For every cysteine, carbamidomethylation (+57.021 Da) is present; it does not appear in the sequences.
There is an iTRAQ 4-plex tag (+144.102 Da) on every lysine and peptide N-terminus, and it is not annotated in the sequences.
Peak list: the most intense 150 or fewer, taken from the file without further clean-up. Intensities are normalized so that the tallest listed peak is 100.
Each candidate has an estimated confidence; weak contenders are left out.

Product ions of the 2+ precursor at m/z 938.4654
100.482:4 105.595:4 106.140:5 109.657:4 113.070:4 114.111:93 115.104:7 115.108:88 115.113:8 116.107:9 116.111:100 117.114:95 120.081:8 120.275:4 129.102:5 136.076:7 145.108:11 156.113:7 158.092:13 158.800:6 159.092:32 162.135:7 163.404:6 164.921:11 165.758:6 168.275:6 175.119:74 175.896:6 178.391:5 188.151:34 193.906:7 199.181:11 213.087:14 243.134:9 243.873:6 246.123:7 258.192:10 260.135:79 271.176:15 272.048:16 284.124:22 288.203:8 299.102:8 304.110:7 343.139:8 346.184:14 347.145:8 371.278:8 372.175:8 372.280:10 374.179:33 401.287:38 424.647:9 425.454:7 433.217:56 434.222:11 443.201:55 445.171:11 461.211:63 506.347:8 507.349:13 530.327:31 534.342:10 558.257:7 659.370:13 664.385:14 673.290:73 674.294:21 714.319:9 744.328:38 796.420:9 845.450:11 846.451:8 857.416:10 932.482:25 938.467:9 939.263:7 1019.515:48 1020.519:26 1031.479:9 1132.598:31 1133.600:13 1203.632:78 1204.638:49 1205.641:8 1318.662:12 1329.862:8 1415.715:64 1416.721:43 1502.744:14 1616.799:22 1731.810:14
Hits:
- DNSPDALSSWEELLR, 99%
Modifications: only the fixed ones
Formula: C78[13C]3H126N21[15N]O29
Mass error: +1.6 ppm
Backbone bonds with an ion: 14 of 14
Measured neutral mass: 1874.916 Da
Annotation:
  116.111 tag reporter
  117.114 tag reporter
  114.111 tag reporter
  115.108 tag reporter
  260.135 b1
  1203.632 y10
  175.119 y1
  673.290 b5
  1415.715 y12
  461.211 b3
  433.217 a3
  443.201 b3-H2O
  1204.638 y10 isotope
  1019.515 y8
  1416.721 y12 isotope
  744.328 b6
  401.287 y3
  374.179 b2
  159.092 W immonium
  1132.598 y9
  530.327 y4
  1020.519 y8 isotope
  932.482 y7
  1616.799 y14
  284.124 internal PDA
  674.294 b5 isotope
  271.176 y2-NH3
  346.184 a2
  213.087 internal PD
  1502.744 y13
  659.370 y5
  1133.600 y9 isotope
  158.092 y1-NH3
  1318.662 y11
  845.450 y6
  445.171 internal WEE
  145.108 intact tag
  434.222 a3 isotope
  857.416 b7
  1031.479 b9
  938.467 precursor++
  116.107 tag reporter
  243.134 internal EL
  846.451 y6 isotope
  372.175 internal EEL
  288.203 y2
  1205.641 y10 2nd isotope
  115.113 tag reporter
  558.257 internal WEEL
  115.104 tag reporter

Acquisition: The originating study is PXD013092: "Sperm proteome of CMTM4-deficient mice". Biological source: Mus musculus. Digestion enzyme: trypsin. Spectra from Q Exactive.